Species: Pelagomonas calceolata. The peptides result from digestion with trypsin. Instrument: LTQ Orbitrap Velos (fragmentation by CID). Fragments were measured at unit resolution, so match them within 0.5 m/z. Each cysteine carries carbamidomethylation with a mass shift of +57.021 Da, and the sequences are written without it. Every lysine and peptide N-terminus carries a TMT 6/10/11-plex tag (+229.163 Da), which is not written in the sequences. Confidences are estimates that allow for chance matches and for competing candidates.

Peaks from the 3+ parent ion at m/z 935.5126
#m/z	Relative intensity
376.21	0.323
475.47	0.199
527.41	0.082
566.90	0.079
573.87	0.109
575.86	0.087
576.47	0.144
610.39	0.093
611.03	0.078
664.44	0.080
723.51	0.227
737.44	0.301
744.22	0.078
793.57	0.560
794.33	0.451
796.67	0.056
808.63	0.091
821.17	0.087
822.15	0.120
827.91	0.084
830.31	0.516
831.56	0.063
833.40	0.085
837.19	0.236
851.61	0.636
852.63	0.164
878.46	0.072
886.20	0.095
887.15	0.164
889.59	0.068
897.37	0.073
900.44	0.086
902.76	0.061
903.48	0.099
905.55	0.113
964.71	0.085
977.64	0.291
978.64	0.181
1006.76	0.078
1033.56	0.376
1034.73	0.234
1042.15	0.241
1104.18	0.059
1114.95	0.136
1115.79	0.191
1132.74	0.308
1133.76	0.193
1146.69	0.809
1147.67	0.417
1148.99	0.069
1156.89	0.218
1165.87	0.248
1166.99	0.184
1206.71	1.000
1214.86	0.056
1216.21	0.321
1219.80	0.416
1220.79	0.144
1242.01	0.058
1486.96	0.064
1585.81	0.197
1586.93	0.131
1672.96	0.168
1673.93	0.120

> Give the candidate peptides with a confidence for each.
1. ASYADPAQLPDQVSPAIGAFTVK (very high)

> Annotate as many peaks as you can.
y1 at 376.21; y2 at 475.47; y9++ at 566.90; b9++ at 573.87; y3 at 576.47; y10++ at 610.39; y4 at 723.51; b5 at 737.44; b12++ at 744.22; b13++ at 793.57; y14-H2O++ at 821.17; b14-H2O++ at 827.91; y14++ at 830.31; b14++ at 837.19; y6 at 851.61; y6 M+1 at 852.63; b7 at 905.55; y7 at 964.71; b8 at 1033.56; y9 at 1132.74; y9 M+1 at 1133.76; b9 at 1146.69; b9 M+1 at 1147.67; b21-H2O++ at 1156.89; b21++ at 1165.87; y10 at 1219.80; y10 M+1 at 1220.79; b12 at 1486.96; b13 at 1585.81; b13 M+1 at 1586.93; b14 at 1672.96; b14 M+1 at 1673.93